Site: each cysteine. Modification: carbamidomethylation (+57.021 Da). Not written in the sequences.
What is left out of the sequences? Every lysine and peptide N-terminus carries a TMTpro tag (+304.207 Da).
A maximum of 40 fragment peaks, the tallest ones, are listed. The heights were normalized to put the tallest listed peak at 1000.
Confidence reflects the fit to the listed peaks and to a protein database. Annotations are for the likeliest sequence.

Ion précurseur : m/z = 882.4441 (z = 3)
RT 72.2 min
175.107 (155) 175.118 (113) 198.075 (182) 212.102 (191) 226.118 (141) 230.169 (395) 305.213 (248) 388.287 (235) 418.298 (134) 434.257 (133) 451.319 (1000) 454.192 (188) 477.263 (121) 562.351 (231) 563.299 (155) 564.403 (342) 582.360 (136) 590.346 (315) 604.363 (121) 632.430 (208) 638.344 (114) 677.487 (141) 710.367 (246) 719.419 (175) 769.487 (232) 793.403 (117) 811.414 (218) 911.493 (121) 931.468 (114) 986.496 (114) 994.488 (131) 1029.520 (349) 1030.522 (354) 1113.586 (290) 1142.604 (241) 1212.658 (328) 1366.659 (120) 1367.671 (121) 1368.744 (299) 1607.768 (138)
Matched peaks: intact tag (305.213) | b1 (434.257) | y1 (451.319) | b2 (563.299) | y2 (582.360) | b3 (710.367) | y3 (719.419) | b4-H2O (793.403) | b4 (811.414) | b6 (1029.520) | b6 iso1 (1030.522) | b7 (1142.604) | y8 (1366.659) | y8 iso1 (1367.671)
Likeliest peptide: EEFTAFLHP[Oxidation]EEFEHMK - 80% / EEFTAFLHPEEFEHM[Oxidation]K - 5% / EEFTAFLH[Oxidation]PEEFEHMK - 5%
Protein match: Reticulocalbin-1 (RCN1, Q15293); Position in protein: 189-204; Observed mass: 2644.310 Da

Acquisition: The biological material was derived from Homo sapiens. The study asks whether the natural product sanglifehrin A, which targets the collagen chaperone cyclophilin B, reduces collagen secretion by activated myofibroblasts. The secreted proteins of TGF-beta1-stimulated IMR-90 lung fibroblasts, with and without sanglifehrin A, were profiled by TMT-labelled quantitative proteomics. Each run holds a fraction of one multiplexed pool. Proteolytic enzyme: trypsin.